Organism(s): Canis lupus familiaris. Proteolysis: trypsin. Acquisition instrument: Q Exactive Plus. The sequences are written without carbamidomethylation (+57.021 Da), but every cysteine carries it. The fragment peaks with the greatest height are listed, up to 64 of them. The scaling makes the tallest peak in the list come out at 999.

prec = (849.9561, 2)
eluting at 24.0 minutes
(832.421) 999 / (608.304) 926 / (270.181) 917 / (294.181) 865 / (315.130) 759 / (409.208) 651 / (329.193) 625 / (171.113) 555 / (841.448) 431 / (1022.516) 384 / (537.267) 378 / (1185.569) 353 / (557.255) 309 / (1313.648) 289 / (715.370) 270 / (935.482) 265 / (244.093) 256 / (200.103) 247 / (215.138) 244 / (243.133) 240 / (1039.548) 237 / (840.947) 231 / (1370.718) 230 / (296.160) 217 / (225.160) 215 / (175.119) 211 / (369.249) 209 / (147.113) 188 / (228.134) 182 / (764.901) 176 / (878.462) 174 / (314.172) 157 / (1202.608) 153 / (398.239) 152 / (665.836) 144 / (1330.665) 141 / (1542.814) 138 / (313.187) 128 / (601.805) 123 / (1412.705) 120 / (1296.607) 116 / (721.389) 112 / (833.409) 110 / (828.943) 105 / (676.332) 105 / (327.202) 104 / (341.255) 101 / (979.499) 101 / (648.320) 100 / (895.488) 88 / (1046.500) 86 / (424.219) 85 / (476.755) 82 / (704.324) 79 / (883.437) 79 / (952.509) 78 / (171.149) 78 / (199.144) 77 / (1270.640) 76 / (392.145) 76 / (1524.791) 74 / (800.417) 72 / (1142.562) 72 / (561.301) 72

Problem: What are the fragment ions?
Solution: 175.119 y1 +R | 329.193 y3 +PG | 895.488 y8 | 952.509 y9 +G | 476.755 y9++ | 1039.548 y10 +S | 1202.608 y11 +Y | 601.805 y11++ | 1330.665 y12 +Q | 665.836 y12++ | 715.370 y13++ +V | 764.901 y14++ +V | 800.417 y15++ +A | 171.113 b2 +VA | 270.181 b3 +V | 369.249 b4 +V | 1370.718 b13 | 1524.791 b15 +PG | 878.462 y8-NH3 | 935.482 y9-NH3 | 1022.516 y10-NH3 | 1185.569 y11-NH3 | 1313.648 y12-NH3 | 1412.705 y13-NH3 | 341.255 a4 | 840.947 precursor-H2O++ | 841.448 precursor-NH3++ | 171.149 int(VV-CO) | 199.144 int(VV) | 228.134 int(VQ) | 327.202 int(VVQ) | 398.239 int(AVVQ)

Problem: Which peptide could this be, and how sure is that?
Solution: VAVVQYSGPGQQRPGR - near certain

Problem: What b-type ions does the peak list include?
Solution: b2, b3, b4, b13 and b15.

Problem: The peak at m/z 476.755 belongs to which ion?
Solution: At m/z 476.755 the ion is y9++, which denotes the last 9 residues (GPGQQRPGR), charge 2+.